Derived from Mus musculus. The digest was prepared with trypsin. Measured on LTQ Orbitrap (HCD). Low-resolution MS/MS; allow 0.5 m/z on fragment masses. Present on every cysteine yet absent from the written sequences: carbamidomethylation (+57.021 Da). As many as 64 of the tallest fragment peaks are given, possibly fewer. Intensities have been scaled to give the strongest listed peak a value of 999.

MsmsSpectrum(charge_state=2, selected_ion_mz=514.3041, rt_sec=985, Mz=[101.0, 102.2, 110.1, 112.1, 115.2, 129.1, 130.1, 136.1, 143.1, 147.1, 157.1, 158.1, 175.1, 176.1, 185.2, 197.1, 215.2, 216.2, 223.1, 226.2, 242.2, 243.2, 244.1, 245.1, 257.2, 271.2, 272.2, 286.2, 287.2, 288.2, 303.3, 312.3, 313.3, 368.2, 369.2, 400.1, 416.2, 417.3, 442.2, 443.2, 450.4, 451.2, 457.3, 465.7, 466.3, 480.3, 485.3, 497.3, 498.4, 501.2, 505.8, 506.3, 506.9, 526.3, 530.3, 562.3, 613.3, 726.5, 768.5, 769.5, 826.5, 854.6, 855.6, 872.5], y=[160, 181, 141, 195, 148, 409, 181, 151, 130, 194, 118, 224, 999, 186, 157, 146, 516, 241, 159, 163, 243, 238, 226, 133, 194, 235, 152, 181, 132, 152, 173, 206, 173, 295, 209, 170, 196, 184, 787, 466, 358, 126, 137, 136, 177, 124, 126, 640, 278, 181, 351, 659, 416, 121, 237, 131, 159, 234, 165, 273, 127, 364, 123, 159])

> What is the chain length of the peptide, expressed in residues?
Length: 8 residues.

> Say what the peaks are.
y1 +R 175.1; y2 +Q 303.3; y4 +LN 530.3; y7(2+) +KQL 450.4; b2 +QK 257.2; y1-H2O 157.1; y1-NH3 158.1; b3-NH3 368.2; b4-H2O 480.3; a1 101.0

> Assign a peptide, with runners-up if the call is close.
QKQLLNQR [99%]

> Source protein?
Tripartite motif-containing protein 54 (Trim54, Q9ERP3), residues 209 to 216.

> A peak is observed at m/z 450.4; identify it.
Assignment for m/z 450.4: y7(2+), i.e. the last 7 residues (KQLLNQR), charge 2+.